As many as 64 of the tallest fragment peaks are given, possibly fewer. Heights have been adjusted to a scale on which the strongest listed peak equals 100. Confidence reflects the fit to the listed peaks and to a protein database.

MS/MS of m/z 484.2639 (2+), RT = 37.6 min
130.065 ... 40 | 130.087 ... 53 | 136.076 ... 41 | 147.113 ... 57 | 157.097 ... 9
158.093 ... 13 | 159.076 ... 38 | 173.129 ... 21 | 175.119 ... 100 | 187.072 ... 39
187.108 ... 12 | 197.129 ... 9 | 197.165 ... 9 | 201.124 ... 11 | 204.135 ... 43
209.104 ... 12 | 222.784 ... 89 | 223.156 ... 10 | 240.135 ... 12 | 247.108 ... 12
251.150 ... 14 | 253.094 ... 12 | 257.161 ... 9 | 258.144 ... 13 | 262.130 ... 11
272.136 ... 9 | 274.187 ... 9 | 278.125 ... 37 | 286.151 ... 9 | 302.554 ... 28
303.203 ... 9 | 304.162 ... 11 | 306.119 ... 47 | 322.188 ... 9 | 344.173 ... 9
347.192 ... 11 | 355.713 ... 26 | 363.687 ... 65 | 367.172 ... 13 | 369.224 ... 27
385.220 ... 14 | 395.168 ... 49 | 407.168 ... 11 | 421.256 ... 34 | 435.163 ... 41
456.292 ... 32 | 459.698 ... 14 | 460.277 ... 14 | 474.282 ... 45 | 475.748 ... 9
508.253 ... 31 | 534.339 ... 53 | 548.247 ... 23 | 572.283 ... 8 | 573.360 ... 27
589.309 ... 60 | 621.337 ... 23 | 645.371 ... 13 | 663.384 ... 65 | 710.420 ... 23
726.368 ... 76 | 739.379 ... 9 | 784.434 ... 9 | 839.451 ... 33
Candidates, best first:
#1 DAAHILAEK: near certain, 99%
Modified residues: none | Calculated monoisotopic mass: 966.5134 Da | Mass error: -0.2 ppm | Bonds covered: 6 of 8 | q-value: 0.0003 | Source protein: Proline iminopeptidase (KK1_030705, A0A151RYG6) | Species: Cajanus cajan | Precursor neutral mass: 966.513 Da | Stretches of unproven order: D1-A2, A7-E8
Ions assigned: 130.087 is y1-NH3, 147.113 is y1, 159.076 is a2, 187.072 is b2, 258.144 is y2-H2O, 322.188 is internal AHI, 347.192 is y3, 355.713 is y6++, 367.172 is a4, 395.168 is b4, 460.277 is y4, 475.748 is prec-NH3++, 508.253 is b5, 573.360 is y5, 621.337 is b6, 710.420 is y6

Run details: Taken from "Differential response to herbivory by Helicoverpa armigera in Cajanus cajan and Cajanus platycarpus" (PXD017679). The sample comes from Cajanus cajan. The sample: material: leaf. Peptides were generated by digestion with trypsin. Mass spectrometer: Q Exactive HF.